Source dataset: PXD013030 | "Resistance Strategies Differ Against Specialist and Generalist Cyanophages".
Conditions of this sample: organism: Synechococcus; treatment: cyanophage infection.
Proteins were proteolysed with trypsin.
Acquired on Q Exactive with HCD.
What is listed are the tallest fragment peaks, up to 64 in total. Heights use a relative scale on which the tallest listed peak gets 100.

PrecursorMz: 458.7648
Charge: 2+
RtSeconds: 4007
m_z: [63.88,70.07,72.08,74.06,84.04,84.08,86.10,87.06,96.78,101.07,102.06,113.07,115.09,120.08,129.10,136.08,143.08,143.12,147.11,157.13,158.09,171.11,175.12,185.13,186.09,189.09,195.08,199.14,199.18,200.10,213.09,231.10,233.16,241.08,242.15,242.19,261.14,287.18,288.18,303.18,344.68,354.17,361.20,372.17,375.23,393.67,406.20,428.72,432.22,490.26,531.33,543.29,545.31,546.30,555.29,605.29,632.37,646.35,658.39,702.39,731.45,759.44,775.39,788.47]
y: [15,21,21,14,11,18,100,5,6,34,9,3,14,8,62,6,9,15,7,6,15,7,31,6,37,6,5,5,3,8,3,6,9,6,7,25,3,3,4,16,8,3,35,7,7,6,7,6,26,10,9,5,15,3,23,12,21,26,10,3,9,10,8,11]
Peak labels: 175.12 y1; 531.33 y5; 632.37 y6; 731.45 y7; 788.47 y8; 186.09 b2; 101.07 a1; 158.09 a2; 72.08 Imm-V; 74.06 Imm-T
Top candidate: (+57.02)-AGVTAVSVR (highly likely)
Error: +1.4 ppm; Explained intensity: 23%; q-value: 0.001; Observed mass: 915.515 Da; Stretches of unproven order: A5-V8